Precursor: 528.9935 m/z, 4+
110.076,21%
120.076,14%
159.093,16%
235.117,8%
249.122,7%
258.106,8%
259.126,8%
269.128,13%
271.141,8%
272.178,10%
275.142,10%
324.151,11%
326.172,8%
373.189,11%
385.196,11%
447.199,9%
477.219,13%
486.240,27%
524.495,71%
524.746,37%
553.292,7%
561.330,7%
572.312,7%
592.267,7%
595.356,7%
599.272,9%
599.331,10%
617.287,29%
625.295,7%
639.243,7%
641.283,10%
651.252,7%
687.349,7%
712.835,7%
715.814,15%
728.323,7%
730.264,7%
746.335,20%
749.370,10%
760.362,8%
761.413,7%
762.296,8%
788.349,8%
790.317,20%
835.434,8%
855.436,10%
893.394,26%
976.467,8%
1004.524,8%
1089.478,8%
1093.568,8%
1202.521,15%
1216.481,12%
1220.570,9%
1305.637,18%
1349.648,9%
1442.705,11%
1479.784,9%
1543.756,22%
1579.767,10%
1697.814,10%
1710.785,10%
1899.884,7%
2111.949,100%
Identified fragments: precursor-H2O^4 = 524.495, precursor-NH3^4 = 524.746, y5 = 617.287, y4 = 486.240, y7 = 893.394, b6-H2O = 790.317, y6 = 746.335, y10 = 1305.637, Imm-W = 159.093, y11 = 1442.705, internal HW = 324.151, y13 = 1710.785, y12 = 1579.767, y5-H2O = 599.272, b10-H2O = 1349.648, b9 = 1220.570, y7^2 = 447.199, b8-H2O = 1089.478, y4-NH3^2 = 235.117, y6-H2O = 728.323, y11-H2O^2 = 712.835
Peptide call: ESWMHHWLLFEMSRHS - 0.99
Modified residues: none | Formula: C96H133N27O24S2 | Calculated mass: 2111.9458 Da | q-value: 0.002 | From protein: HLA class II histocompatibility antigen gamma chain (CD74, P04233) | Species: Homo sapiens | Observed mass: 2111.945 Da | Order taken from the database: E1-W3, W7-L9, S13-S16

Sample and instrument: This one is from Homo sapiens. Recorded for this sample: run type: fraction series; strain: IHW09052; material: HLA-homozygous B lymphoblastoid cells; medium: RPMI with 15% fetal bovine serum and sodium pyruvate; extract: HLA-DQ-bound peptides (SPVL3 antibody affinity eluate); fraction: RP-HPLC fraction 25. These peptides were analyzed without prior protease digestion. Acquisition instrument: TripleTOF 5600.